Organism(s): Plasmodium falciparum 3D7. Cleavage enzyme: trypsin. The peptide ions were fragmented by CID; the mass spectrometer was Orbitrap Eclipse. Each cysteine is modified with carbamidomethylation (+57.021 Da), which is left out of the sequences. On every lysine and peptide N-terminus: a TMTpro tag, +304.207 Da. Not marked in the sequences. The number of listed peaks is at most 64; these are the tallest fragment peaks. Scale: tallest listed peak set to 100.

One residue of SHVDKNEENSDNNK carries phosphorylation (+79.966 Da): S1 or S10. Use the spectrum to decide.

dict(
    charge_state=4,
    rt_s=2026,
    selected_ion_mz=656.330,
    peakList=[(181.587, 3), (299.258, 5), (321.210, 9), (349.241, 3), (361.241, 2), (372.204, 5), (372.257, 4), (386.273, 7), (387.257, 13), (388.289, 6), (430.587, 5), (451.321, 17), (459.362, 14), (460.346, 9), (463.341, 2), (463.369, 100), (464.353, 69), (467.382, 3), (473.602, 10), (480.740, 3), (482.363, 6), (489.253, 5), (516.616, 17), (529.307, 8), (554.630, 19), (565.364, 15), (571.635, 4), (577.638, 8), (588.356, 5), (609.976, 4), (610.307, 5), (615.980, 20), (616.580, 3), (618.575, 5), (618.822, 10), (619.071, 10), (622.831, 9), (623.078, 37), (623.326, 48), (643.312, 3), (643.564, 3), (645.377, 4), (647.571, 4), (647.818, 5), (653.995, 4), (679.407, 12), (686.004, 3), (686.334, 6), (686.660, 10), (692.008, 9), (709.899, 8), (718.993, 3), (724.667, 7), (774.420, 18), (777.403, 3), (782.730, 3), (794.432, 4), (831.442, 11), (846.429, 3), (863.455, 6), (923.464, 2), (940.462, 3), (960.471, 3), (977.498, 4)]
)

So it is S10: SHVDKNEENS[Phospho]DNNK. Compatible with b(8)^3 at 516.616, b(9)^3 at 554.630 and b(8)^2 at 774.420: S10. Not compatible: S1.

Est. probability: 0.99
Ions assigned: 451.32 (y(1)) | 565.36 (y(2)) | 679.41 (y(3)) | 794.43 (y(4)) | 940.46 (y(10)^2) | 529.31 (b(2)) | 372.20 (b(4)^2) | 588.36 (b(5)^2) | 645.38 (b(6)^2) | 430.59 (b(6)^3) | 709.90 (b(7)^2) | 473.60 (b(7)^3) | 774.42 (b(8)^2) | 516.62 (b(8)^3) | 831.44 (b(9)^2) | 554.63 (b(9)^3) | 724.67 (b(13)^3) | 777.40 (y(4)-NH3) | 863.46 (y(5)-H3PO4) | 977.50 (y(6)-H3PO4) | 489.25 (y(6)-H3PO4^2) | 923.46 (b(11)-H3PO4^2)